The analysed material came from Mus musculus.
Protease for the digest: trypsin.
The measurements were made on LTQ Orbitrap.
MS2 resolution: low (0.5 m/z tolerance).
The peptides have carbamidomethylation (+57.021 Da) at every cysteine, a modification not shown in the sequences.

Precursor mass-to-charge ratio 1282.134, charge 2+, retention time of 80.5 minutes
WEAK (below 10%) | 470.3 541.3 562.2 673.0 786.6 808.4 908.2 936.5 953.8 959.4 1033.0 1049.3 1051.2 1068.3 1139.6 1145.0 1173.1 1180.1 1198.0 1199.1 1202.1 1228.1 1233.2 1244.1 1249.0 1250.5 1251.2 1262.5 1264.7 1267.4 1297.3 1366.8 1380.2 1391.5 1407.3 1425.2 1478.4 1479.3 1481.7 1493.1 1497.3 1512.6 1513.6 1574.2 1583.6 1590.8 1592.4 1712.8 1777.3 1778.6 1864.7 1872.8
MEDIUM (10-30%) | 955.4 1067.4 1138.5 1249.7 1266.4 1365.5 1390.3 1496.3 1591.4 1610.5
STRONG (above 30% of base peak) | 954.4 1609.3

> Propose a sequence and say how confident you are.
TQCTAECEAFVQALPASGTAPLLK
Confidence: confident

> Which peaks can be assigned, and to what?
{"y4": 470.3, "b6-18": 673.0, "y10": 954.4, "y10 M+1": 955.4, "y11-18": 1049.3, "b9": 1051.2, "y11": 1067.4, "y11 M+1": 1068.3, "y12": 1138.5, "y12 M+1": 1139.6, "b10-18": 1180.1, "b10": 1198.0, "b10 M+1": 1199.1, "y13": 1266.4, "y13 M+1": 1267.4, "b11": 1297.3, "y14": 1365.5, "b12-18": 1407.3, "b12": 1425.2, "b13-18": 1478.4, "b13": 1496.3, "b13 M+1": 1497.3, "y15": 1512.6, "y15 M+1": 1513.6, "y16": 1583.6, "b14-18": 1591.4, "b14": 1609.3, "b14 M+1": 1610.5, "y17": 1712.8, "b16": 1777.3, "b17": 1864.7, "y18": 1872.8}